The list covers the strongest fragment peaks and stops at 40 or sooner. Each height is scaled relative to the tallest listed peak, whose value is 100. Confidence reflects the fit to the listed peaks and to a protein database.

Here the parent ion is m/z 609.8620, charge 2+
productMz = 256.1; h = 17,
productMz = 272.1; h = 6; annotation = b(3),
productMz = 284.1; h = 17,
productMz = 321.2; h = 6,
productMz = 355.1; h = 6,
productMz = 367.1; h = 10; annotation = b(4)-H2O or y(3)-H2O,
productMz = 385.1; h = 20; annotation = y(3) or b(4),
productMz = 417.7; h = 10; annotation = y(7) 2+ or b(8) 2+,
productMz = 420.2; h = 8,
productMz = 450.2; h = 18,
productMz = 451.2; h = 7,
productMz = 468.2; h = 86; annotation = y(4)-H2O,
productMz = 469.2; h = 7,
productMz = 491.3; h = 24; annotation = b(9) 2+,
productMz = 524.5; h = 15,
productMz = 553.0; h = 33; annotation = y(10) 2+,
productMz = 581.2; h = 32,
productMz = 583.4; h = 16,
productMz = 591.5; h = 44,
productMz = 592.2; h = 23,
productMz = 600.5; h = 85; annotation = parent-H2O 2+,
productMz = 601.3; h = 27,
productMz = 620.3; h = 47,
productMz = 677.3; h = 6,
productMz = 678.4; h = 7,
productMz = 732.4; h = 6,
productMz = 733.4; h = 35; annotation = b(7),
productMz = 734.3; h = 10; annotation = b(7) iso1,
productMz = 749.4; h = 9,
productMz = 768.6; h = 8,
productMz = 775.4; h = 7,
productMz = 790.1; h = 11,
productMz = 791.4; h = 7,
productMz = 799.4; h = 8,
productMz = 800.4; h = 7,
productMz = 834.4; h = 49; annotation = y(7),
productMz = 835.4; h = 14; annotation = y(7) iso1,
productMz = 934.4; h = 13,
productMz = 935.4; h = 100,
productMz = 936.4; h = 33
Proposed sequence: LASLK(+4.03)TDTFSK(+4.03) [secure]
Formula: C54H83[2H]8N13O18 | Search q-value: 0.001 | Protein match: 1-phosphatidylinositol 3-phosphate 5-kinase (PIKFYVE, Q9Y2I7) | Protein positions: 1431-1441 | Protein's organism: Homo sapiens

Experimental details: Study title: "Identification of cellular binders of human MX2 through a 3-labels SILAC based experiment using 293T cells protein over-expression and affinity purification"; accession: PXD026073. Organism(s): Homo sapiens. Conditions of this sample: strain: 293T; material: cell lysate; extract: streptavidin affinity purification. Proteolysis: trypsin. What were the spectra measured on? LTQ Orbitrap Velos. Fragments were measured at unit resolution, so match them within 0.5 m/z.